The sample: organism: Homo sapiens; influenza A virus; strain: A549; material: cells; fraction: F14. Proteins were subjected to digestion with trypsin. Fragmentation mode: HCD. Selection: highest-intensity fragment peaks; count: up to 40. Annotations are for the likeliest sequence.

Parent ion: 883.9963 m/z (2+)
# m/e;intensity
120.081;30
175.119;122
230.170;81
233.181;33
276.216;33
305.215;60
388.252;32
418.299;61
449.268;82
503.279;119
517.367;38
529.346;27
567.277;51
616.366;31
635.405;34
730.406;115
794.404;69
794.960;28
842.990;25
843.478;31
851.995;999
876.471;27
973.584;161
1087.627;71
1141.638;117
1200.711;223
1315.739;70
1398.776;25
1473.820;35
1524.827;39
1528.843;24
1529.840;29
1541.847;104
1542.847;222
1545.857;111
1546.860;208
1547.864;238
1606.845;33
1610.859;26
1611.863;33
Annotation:
120.08	imm(F)
175.12	y1
305.22	whole tag
503.28	b2-CH4SO
529.35	y5
567.28	b2
616.37	b3-CH4SO
730.41	b4-CH4SO
794.40	b4
852.00	precursor-CH4SO++
973.58	y9
1087.63	y10
1200.71	y11
1315.74	y12
Interpretation: [TMTpro]-M[Oxidation]DLNPSFLGIALR
Conf.: firm, 99%
Calculated monoisotopic mass: 1765.9721 Da; Error: +3.3 ppm; Intensity explained: 55%; Bond coverage: 6 of 12; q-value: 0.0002; Precursor neutral mass: 1765.978 Da